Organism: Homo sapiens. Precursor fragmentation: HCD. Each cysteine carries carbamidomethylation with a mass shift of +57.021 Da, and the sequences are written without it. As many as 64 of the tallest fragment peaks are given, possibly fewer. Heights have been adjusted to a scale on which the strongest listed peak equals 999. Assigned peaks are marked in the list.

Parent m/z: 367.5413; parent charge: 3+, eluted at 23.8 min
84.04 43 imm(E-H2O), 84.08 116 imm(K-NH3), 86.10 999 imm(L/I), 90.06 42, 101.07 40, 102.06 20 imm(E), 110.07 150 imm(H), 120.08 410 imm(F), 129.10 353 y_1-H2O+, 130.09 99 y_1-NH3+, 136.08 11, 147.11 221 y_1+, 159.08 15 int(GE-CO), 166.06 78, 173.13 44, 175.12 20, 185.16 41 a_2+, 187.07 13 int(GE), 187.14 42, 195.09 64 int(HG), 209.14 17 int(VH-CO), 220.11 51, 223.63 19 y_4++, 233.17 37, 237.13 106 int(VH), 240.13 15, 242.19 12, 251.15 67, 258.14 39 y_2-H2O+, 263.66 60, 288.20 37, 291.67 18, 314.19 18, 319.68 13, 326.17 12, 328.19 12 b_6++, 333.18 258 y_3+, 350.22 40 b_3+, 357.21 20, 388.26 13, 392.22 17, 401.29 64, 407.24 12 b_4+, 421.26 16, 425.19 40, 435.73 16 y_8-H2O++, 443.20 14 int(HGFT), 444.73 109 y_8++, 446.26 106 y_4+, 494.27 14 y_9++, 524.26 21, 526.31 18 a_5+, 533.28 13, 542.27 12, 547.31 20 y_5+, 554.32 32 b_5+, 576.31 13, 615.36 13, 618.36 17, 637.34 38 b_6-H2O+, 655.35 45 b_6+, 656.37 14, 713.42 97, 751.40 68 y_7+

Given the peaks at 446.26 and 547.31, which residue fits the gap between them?
Here the gap is 101.05, a match for threonine (T) with its residue mass of 101.05.

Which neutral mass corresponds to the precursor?
That works out to 1099.602 Da: (m/z − 1.00728) × 3.

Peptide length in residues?
10 residues in total.

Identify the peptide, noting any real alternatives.
IVHGFTLGEK
Estimated confidence: near certain